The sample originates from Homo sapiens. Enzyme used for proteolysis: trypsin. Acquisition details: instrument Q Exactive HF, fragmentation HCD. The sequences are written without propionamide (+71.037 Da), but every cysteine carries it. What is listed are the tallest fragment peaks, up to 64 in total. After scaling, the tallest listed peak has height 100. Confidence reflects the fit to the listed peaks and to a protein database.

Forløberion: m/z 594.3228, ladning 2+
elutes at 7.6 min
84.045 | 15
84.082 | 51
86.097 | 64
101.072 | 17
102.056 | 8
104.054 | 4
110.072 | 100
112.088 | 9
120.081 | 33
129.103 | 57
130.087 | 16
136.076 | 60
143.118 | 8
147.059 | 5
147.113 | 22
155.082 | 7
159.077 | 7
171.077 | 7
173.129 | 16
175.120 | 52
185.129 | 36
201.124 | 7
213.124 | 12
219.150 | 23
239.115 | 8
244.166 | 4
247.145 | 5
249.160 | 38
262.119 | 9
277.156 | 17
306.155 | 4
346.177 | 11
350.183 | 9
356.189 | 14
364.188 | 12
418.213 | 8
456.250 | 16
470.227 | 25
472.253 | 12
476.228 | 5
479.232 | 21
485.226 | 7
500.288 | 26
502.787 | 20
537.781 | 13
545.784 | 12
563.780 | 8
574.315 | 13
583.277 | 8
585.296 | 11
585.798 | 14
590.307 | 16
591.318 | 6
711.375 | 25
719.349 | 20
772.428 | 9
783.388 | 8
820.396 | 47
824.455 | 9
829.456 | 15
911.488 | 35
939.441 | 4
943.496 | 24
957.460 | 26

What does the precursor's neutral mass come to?
1186.631 Da, found by subtracting 1.00728 from the m/z and multiplying the difference by 2.

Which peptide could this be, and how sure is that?
LYSIHRPCK
Confidence in the match: 0.99

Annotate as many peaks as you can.
mz,ion
147.113,y(1) +K
418.213,y(3) +PC
574.315,y(4) +R
711.375,y(5) +H
356.189,y(5) 2+
824.455,y(6) +I
911.488,y(7) +S
456.250,y(7) 2+
537.781,y(8) 2+ +Y
277.156,b(2) +LY
364.188,b(3) +S
129.103,y(1)-H2O
130.087,y(1)-NH3
346.177,b(3)-H2O
249.160,a(2)
84.082,Imm-K-NH3
86.097,Imm-L/I
110.072,Imm-H
112.088,Imm-R-NH3
136.076,Imm-Y

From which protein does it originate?
Microfibrillar-associated protein 2 (MFAP2, P55001), residues 107 to 115.